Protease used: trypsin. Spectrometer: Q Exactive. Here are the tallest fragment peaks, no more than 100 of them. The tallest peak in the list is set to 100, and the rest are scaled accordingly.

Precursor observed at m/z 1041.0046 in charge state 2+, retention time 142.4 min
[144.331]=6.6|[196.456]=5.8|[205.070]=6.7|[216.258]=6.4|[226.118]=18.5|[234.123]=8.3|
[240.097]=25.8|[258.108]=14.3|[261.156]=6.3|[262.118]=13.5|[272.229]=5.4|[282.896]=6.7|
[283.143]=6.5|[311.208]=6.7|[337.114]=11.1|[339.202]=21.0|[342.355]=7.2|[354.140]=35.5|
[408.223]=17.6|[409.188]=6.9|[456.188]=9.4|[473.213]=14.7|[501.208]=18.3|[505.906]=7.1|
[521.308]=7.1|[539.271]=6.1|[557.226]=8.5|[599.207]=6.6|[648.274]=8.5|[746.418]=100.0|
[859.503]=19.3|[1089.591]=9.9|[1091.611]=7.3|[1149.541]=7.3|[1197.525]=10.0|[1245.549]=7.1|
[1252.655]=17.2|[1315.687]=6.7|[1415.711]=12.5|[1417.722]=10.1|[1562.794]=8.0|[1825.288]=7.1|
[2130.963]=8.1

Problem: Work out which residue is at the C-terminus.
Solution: K, that is, lysine.

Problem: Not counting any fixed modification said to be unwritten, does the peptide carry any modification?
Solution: No, there is none to report.

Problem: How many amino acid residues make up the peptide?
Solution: Residue count: 16.

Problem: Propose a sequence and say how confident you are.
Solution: EQNFFYYTEIPQIFNK
Confidence in the match: 99%

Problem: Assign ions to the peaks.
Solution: 746.418 y(6) | 354.140 b(3)-H2O | 240.097 b(2)-H2O | 339.202 internal-IPQ | 859.503 y(7) | 226.118 internal-PQ | 501.208 b(4)-H2O | 408.223 y(3) | 1252.655 y(10) | 258.108 b(2) | 262.118 internal-NF | 1415.711 y(11) | 1089.591 y(9) | 648.274 b(5)-H2O | 557.226 internal-YYTE | 234.123 internal-NF-CO | 1562.794 y(12) | 521.308 y(4) | 409.188 internal-NFF | 261.156 y(2)